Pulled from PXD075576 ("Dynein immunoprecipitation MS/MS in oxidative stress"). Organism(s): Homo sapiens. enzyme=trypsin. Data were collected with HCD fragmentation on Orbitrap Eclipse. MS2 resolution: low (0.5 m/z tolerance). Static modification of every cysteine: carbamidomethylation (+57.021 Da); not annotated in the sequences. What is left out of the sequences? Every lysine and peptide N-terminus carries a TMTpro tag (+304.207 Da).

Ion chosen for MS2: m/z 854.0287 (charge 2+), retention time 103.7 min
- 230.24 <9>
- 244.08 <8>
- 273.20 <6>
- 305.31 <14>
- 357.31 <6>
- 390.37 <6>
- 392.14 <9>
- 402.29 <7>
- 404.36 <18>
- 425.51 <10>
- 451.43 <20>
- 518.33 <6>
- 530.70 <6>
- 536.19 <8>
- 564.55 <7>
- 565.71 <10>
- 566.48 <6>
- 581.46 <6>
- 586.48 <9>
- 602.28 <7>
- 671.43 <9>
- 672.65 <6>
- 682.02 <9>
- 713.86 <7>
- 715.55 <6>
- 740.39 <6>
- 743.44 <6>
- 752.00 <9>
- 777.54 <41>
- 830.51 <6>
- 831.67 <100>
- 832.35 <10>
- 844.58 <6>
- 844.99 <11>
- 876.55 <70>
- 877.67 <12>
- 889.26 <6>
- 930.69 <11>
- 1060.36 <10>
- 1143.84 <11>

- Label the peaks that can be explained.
  404.36: b1
451.43: y1
518.33: b2
564.55: y2
777.54: b4
831.67: y5
844.99: parent-H2O 2+
876.55: b5
877.67: b5 M+1
930.69: y6
1143.84: b8

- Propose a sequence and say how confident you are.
  VNCVVPGIIK
Certainty: 99%

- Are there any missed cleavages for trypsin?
  Missed sites: 0.

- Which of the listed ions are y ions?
  y1, y2, y5 and y6.

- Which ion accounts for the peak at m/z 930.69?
  The m/z 930.69 peak is y6, meaning the last 6 residues (VPGIIK), charge 1+.

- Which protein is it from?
  Dehydrogenase/reductase SDR family member 2, mitochondrial (DHRS2, Q13268), residues 210 to 219.